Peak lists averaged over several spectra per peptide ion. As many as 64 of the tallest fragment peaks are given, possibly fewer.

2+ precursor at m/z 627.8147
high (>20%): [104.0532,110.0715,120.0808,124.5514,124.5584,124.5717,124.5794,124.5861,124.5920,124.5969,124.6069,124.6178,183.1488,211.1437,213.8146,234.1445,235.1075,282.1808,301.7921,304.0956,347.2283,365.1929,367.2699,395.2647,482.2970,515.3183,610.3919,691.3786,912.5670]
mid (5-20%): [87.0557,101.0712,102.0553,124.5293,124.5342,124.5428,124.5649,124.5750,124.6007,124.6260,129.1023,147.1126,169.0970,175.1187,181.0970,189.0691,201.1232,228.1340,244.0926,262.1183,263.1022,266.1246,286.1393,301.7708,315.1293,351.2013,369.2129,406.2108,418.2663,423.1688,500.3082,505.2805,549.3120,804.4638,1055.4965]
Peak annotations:
101.0712 Imm-Q
104.0532 Imm-M
120.0808 Imm-F
129.1023 y1-H2O
147.1126 y1
189.0691 b2
304.0956 b3
406.2108 y3
505.2805 y4
691.3786 y6
804.4638 y7
First choice: MGDFLSVVQMK
Assignment confidence: 99%
Alternatives: none in contention
Chemical formula: C55H91N13O16S2
Backbone bonds with an ion: 7 of 10
Organism: Escherichia coli
Order taken from the database: M1-G2, S6-V7, Q9-M10

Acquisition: Biological source: Escherichia coli. Fragmentation was carried out by HCD.